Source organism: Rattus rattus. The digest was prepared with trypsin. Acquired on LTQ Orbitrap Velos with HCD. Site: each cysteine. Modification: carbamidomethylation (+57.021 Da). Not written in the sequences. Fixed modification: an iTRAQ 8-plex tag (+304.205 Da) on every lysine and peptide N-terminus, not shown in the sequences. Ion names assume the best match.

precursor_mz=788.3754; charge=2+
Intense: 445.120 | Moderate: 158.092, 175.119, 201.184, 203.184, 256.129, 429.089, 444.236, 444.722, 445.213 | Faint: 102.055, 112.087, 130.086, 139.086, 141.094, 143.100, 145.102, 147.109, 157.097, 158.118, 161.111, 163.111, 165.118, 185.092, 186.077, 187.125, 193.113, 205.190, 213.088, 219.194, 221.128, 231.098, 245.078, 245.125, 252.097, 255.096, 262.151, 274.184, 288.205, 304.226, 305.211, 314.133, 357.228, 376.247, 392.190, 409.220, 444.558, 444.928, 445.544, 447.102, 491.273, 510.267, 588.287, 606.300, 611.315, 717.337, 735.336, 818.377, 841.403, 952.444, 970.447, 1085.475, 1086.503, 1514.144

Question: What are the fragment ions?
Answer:
ion	m/z
y1 +R	175.119
y2 +S	262.151
y3 +F	409.220
y4 +T	510.267
y5 +T	611.315
y7 +TE	841.403
y8 +E	970.447
y9 +D	1085.475
b1 +A	376.247
b2 +D	491.273
b3 +D	606.300
y1-NH3	158.092
y2-NH3	245.125
y3-NH3	392.190
y8-H2O	952.444
b3-H2O	588.287
b4-H2O	717.337
b5-H2O	818.377
imm E	102.055
imm R-NH3	112.087
whole tag	305.211

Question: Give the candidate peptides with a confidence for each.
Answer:
1) ADDETETTFSR 99%

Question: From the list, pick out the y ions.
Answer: y1, y2, y3, y4, y5, y7, y8 and y9.